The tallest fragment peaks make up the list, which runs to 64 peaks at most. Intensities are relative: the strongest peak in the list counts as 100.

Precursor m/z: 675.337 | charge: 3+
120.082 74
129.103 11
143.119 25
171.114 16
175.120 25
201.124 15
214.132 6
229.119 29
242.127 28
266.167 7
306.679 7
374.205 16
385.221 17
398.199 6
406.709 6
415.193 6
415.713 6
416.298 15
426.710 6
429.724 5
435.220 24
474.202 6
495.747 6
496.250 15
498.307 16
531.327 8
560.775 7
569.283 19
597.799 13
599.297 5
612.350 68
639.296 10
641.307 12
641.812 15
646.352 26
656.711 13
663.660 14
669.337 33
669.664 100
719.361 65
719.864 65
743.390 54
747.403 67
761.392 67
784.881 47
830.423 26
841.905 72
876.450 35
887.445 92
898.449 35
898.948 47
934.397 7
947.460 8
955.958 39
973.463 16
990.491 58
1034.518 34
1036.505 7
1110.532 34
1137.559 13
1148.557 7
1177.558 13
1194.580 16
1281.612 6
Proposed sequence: RIDINMSGFNETDDLKR (almost certain, 99%)
PTMs: none | Formula: C84H138N26O30S | Calculated mass: 2022.9793 Da | Share of listed intensity explained: 61% | Backbone bonds with an ion: 13 of 16 | From protein: Plastin-3 (PLS3, P13797) | Residues: 320-336 | Taxon: Homo sapiens | Observed mass: 2022.989 Da
Ion assignments: {"120.082": "immonium F", "175.120": "y(1)+", "201.124": "ID-CO internal", "229.119": "ID internal", "266.167": "y(4)++", "306.679": "b(5)++", "374.205": "y(6)++", "385.221": "b(3)+", "406.709": "b(7)-H2O++", "415.713": "b(7)++", "416.298": "y(3)+", "429.724": "y(7)-H2O++", "435.220": "b(8)-H2O++", "474.202": "DINM internal", "495.747": "y(8)++", "498.307": "b(4)+", "531.327": "y(4)+", "560.775": "y(9)-NH3++", "569.283": "y(9)++", "597.799": "y(10)++", "612.350": "b(5)+", "641.307": "y(11)++", "641.812": "y(11)++ 13C", "646.352": "y(5)+", "669.337": "p-H2O+++", "669.664": "p-NH3+++", "743.390": "b(6)+", "747.403": "y(6)+", "830.423": "b(7)+", "876.450": "y(7)+", "887.445": "b(8)+", "973.463": "y(8)-NH3+", "990.491": "y(8)+", "1034.518": "b(9)+", "1137.559": "y(9)+", "1148.557": "b(10)+", "1177.558": "y(10)-NH3+", "1194.580": "y(10)+", "1281.612": "y(11)+"}

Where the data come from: The sample originates from Homo sapiens. Fragmentation was carried out by HCD.